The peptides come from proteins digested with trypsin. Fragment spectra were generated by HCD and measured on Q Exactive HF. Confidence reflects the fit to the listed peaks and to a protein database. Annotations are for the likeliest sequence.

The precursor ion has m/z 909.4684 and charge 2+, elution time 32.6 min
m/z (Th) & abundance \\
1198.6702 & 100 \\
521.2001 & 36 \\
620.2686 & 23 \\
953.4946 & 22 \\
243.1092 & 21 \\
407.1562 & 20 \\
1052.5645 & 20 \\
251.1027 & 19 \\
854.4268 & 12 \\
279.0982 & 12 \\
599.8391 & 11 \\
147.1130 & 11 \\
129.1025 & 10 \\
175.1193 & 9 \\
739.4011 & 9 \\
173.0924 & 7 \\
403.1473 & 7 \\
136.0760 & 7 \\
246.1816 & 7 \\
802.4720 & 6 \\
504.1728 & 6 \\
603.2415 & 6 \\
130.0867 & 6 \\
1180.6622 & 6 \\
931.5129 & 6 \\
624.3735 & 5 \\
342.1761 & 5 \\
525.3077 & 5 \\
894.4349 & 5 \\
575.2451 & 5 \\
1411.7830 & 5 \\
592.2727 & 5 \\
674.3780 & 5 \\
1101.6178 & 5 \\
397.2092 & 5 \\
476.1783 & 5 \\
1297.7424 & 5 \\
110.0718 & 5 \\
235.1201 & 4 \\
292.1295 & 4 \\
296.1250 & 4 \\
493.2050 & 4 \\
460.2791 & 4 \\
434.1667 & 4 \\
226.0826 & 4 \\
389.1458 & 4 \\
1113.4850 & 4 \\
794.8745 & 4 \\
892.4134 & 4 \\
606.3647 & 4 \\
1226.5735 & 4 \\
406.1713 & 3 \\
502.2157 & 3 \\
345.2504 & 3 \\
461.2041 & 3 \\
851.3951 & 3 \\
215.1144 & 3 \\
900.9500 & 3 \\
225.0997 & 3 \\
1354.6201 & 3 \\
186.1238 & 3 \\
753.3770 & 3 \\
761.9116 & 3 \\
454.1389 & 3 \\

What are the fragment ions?
147.11 = y1 +K, 246.18 = y2 +V, 345.25 = y3 +V, 460.28 = y4 +D, 674.38 = y6 +VD, 802.47 = y7 +K, 931.51 = y8 +E, 1101.62 = y10 +GI, 1198.67 = y11 +P, 599.84 = y11²⁺, 1297.74 = y12 +V, 1411.78 = y13 +N, 279.10 = b2 +DY, 407.16 = b3 +Q, 521.20 = b4 +N, 620.27 = b5 +V, 129.10 = y1-H2O, 130.09 = y1-NH3, 1180.66 = y11-H2O, 761.91 = y14-NH3²⁺, 389.15 = b3-H2O, 504.17 = b4-NH3, 603.24 = b5-NH3, 251.10 = a2, 493.21 = a4, 592.27 = a5, 900.95 = parent-NH3²⁺, 215.11 = int QN-CO, 243.11 = int QN, 292.13 = int YQ, 342.18 = int QNV, 397.21 = int PGIE, 406.17 = int YQN, 525.31 = int PGIEK, 624.37 = int PGIEKV, 136.08 = immonium Y

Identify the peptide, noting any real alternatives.
DYQNVPGIEKVDDVVK
P(correct): 99%

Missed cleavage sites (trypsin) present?
Cleavage did not occur after K10; the total is 1.

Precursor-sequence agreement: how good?
The mass error is +0.9 ppm, as the calculated m/z is 909.4676.

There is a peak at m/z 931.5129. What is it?
What appears at m/z 931.5129 is y8, namely the last 8 residues (EKVDDVVK), charge 1+.